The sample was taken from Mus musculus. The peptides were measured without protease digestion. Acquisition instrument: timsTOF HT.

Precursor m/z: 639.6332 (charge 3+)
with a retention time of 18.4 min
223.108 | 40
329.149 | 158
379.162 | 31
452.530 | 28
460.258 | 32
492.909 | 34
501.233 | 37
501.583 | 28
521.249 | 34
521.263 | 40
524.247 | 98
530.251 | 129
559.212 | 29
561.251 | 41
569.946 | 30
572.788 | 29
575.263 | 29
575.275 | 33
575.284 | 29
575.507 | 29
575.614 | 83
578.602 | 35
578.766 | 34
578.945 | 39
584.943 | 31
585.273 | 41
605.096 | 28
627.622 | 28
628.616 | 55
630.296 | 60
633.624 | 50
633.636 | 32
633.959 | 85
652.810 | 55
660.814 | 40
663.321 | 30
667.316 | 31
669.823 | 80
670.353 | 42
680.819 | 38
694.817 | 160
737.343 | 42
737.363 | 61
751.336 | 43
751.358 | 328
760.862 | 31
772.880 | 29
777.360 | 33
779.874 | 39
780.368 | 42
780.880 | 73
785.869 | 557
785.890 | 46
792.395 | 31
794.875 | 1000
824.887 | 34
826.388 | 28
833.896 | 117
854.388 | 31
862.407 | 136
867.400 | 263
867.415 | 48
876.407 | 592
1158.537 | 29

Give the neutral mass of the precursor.
Applying (m/z − 1.00728) × 3 yields 1915.878 Da.

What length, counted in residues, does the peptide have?
15 residues in total.

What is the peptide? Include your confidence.
- SYQTNKERHDELSYF 99%

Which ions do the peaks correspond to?
| m/z | ion |
|---|---|
| 223.108 | a2 |
| 329.149 | y2 |
| 379.162 | b3 |
| 630.296 | b10++ |
| 633.624 | precursor-H2O+++ |
| 633.959 | precursor-NH3+++ |
| 694.817 | b11++ |
| 751.358 | b12++ |
| 760.862 | y12-H2O++ |
| 785.869 | b13-H2O++ |
| 794.875 | b13++ |
| 824.887 | y13-H2O++ |
| 833.896 | y13++ |
| 867.400 | b14-H2O++ |
| 876.407 | b14++ |